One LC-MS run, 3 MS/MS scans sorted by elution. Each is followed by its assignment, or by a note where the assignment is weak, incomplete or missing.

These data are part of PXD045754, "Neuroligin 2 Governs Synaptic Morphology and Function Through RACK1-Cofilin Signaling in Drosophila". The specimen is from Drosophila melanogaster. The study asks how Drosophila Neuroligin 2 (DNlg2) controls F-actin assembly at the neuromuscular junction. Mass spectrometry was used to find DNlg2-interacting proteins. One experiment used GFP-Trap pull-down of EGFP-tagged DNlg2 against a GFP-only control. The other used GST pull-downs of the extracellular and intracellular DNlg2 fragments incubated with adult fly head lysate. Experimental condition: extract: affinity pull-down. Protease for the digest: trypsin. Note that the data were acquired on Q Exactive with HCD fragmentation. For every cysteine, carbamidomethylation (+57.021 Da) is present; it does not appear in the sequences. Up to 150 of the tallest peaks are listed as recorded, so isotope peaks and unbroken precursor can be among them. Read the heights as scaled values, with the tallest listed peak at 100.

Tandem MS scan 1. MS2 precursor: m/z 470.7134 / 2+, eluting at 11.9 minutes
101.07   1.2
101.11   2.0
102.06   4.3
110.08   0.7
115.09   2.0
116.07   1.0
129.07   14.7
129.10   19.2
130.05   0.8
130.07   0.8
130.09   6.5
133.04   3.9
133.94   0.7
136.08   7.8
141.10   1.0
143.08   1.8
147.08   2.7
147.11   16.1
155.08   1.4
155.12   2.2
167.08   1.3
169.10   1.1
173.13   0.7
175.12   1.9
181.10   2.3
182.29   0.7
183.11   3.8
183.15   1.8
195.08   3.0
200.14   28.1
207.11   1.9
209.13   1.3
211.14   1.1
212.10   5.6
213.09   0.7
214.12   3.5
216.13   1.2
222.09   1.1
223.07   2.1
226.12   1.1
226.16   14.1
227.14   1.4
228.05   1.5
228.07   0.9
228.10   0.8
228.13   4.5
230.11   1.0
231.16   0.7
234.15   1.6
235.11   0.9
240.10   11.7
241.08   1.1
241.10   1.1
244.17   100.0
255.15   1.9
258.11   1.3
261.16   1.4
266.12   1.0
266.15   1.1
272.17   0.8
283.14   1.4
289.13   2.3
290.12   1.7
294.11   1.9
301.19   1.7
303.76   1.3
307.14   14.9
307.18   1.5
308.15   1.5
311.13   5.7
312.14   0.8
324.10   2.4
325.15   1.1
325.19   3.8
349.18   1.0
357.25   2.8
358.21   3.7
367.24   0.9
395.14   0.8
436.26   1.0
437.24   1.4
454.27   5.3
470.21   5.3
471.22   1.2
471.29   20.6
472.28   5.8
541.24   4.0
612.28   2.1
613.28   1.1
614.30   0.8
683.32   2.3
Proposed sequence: EQAAAYCK
Match probability: 99%
Molecular formula: C39H61N11O14S
Calculated monoisotopic mass: 939.4120 Da
Error: +0.2 ppm
Cleavages seen: 5 of 7
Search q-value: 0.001
Neutral mass: 939.412 Da
Stretches of unproven order: E1-Q2, A5-Y6
Annotated peaks: 147.11: y1+, 307.14: y2+, 541.24: y4+, 612.28: y5+, 683.32: y6+, 258.11: b2+, 129.10: y1-H2O+, 130.09: y1-NH3+, 289.13: y2-H2O+, 290.12: y2-NH3+, 240.10: b2-H2O+, 241.08: b2-NH3+, 311.13: b3-H2O+, 102.06: a1+, 230.11: a2+, 214.12: int. AAA, 395.14: int. AYC, 101.07: imm. Q, 101.11: imm. K, 133.04: imm. C(cam), 136.08: imm. Y, 241.10: b2-H2O+ iso1, 308.15: y2+ iso1, 312.14: b3-H2O+ iso1, 613.28: y5+ iso1

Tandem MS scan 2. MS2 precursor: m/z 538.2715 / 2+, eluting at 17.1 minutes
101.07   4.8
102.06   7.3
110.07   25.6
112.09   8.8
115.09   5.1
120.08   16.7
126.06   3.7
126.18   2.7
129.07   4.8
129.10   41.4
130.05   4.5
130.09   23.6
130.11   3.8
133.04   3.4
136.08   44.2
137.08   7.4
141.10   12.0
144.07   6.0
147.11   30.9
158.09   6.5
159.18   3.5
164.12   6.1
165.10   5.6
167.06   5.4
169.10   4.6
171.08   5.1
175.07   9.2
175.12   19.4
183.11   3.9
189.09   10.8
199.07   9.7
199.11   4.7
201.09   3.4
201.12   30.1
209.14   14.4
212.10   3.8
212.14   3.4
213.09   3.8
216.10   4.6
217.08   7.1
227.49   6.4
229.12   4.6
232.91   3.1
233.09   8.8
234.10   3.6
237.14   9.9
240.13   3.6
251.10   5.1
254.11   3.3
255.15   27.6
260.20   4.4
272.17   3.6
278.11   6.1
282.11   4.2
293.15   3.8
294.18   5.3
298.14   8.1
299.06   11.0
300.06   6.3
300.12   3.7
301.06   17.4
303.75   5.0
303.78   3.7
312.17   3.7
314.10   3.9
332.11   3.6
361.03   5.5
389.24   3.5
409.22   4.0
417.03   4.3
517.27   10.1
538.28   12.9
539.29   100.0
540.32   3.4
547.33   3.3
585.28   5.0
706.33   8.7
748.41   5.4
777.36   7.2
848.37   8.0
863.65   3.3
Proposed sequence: unknown
Neutral mass: 1074.528 Da

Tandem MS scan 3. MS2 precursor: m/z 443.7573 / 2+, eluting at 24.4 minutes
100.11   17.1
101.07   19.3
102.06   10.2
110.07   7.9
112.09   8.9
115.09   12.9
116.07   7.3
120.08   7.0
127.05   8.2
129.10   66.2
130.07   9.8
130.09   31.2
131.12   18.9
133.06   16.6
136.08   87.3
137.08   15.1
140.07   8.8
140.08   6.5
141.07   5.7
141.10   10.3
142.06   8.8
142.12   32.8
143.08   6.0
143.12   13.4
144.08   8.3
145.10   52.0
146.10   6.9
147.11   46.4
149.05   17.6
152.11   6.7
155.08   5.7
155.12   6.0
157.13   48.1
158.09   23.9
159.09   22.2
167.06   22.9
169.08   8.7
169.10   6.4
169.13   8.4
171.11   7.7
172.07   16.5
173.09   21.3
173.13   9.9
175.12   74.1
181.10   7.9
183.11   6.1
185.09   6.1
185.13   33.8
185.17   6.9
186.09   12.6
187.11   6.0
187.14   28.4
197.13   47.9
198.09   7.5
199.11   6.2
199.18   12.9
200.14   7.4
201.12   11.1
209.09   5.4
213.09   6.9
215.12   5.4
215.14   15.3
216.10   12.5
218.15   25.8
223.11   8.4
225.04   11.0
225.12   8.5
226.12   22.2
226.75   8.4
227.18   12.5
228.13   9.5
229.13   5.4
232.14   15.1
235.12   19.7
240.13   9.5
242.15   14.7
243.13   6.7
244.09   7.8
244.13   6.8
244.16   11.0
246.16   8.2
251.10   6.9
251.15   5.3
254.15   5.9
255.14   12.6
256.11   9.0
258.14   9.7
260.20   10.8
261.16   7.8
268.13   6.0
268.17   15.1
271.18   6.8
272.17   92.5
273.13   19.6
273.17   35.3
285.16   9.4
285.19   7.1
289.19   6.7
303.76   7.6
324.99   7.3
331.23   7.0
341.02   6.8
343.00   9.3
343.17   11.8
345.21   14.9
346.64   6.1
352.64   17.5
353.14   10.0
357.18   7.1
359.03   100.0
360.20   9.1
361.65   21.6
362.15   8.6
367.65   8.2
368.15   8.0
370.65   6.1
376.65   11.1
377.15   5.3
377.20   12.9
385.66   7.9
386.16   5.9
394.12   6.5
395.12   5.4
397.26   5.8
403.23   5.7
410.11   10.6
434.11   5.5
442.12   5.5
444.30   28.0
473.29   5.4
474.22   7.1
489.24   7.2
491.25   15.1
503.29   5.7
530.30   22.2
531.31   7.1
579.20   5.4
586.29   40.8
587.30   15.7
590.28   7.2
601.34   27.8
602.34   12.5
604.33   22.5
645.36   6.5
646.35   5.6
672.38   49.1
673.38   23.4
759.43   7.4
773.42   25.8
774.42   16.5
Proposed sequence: ITAAGINAR
Match probability: 98%
Molecular formula: C37H67N13O12
Calculated monoisotopic mass: 885.5032 Da
Error: -3.6 ppm
Cleavages seen: 8 of 8
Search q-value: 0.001
Neutral mass: 885.500 Da
Stretches of unproven order: none
Annotated peaks: 175.12: y1+, 246.16: y2+, 360.20: y3+, 473.29: y4+, 530.30: y5+, 601.34: y6+, 672.38: y7+, 773.42: y8+, 215.14: b2+, 158.09: y1-NH3+, 229.13: y2-NH3+, 343.17: y3-NH3+, 197.13: b2-H2O+, 268.17: b3-H2O+, 187.14: a2+, 112.09: imm. R-NH3, 531.31: y5+ iso1, 602.34: y6+ iso1, 673.38: y7+ iso1, 774.42: y8+ iso1